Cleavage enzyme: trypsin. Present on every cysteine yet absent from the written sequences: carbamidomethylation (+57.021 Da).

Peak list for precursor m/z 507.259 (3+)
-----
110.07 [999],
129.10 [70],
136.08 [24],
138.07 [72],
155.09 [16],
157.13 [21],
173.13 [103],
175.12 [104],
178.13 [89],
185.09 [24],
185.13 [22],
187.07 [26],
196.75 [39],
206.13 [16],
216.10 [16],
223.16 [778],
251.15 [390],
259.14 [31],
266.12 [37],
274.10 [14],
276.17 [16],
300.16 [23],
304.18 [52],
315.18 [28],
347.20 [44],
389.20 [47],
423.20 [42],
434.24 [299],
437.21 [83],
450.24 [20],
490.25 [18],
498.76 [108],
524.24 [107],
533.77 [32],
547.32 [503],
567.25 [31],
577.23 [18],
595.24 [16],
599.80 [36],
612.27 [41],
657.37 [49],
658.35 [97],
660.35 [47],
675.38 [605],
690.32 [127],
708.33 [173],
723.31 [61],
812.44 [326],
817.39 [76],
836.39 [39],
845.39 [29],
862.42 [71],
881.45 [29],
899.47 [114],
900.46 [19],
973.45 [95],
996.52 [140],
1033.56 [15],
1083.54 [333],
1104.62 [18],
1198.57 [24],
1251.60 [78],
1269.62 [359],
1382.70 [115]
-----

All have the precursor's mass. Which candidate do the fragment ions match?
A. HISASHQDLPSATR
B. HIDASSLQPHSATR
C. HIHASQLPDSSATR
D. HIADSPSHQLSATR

HIADSPSHQLSATR, labeled D. Matched fragment ions of the b and y series: 7 for A, 12 for B, 7 for C and 23 for D.

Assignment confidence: 0.99
Peak annotations: 110.07 -> imm. H; 223.16 -> a2+; 675.38 -> y6+; 547.32 -> y5+; 251.15 -> b2+; 1269.62 -> y12+; 1083.54 -> y10+; 812.44 -> y7+; 434.24 -> y4+; 708.33 -> b7+; 996.52 -> y9+; 690.32 -> b7-H2O+; 1382.70 -> y13+; 899.47 -> y8+; 498.76 -> y9++; 524.24 -> b5+; 175.12 -> y1+; 658.35 -> y6-NH3+; 973.45 -> b9+; 437.21 -> b4+; 1251.60 -> y12-H2O+; 817.39 -> a8+; 304.18 -> b3-H2O+; 657.37 -> y6-H2O+; 347.20 -> y3+; 423.20 -> b8++; 266.12 -> int HQ; 599.80 -> y11++; 533.77 -> y10-NH3++; 259.14 -> y2-NH3+; 881.45 -> y8-H2O+; 845.39 -> b8+; 187.07 -> int AD; 185.09 -> int SP; 1198.57 -> y11+; 300.16 -> int IAD; 185.13 -> int IA; 157.13 -> int IA-CO; 450.24 -> y8++; 490.25 -> y9-NH3++; 276.17 -> y2+; 274.10 -> int ADS